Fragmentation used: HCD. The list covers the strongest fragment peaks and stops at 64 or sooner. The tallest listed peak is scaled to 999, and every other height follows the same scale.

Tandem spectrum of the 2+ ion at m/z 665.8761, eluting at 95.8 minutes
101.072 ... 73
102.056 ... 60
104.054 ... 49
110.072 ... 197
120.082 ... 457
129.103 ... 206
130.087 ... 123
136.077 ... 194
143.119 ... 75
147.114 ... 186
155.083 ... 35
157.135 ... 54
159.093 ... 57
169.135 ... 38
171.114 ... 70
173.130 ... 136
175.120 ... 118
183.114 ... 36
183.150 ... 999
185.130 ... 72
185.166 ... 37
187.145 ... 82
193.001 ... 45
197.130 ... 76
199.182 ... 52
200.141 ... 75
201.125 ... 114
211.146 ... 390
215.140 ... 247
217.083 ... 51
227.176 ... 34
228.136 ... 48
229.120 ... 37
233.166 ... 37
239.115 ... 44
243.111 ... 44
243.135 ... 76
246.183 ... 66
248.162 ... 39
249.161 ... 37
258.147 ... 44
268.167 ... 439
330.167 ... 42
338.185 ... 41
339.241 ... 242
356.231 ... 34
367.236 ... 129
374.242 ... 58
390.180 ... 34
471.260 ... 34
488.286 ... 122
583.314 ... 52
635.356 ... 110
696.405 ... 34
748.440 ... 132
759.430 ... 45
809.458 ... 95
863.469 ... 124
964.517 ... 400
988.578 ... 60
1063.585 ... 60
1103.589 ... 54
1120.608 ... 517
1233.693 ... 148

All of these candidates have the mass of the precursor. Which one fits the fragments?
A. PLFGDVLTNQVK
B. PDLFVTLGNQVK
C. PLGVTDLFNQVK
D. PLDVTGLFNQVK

Selected: C, PLGVTDLFNQVK.

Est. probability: 0.99
Ions assigned: 147.114 = y1+ +K, 246.183 = y2+ +V, 374.242 = y3+ +Q, 488.286 = y4+ +N, 635.356 = y5+ +F, 748.440 = y6+ +L, 863.469 = y7+ +D, 964.517 = y8+ +T, 1063.585 = y9+ +V, 1120.608 = y10+ +G, 1233.693 = y11+ +L, 211.146 = b2+ +PL, 268.167 = b3+ +G, 367.236 = b4+ +V, 583.314 = b6+ +TD, 696.405 = b7+ +L, 129.103 = y1-H2O+, 130.087 = y1-NH3+, 356.231 = y3-H2O+, 471.260 = y4-NH3+, 1103.589 = y10-NH3+, 183.150 = a2+, 339.241 = a4+, 143.119 = int. LG-CO, 171.114 = int. LG, 173.130 = int. VT-CO, 183.114 = int. VT-H2O, 200.141 = int. QV-CO, 201.125 = int. VT, 217.083 = int. TD, 228.136 = int. QV, 229.120 = int. DL, 243.111 = int. NQ, 258.147 = int. GVT, 330.167 = int. TDL, 390.180 = int. FNQ, 101.072 = immonium Q, 120.082 = immonium F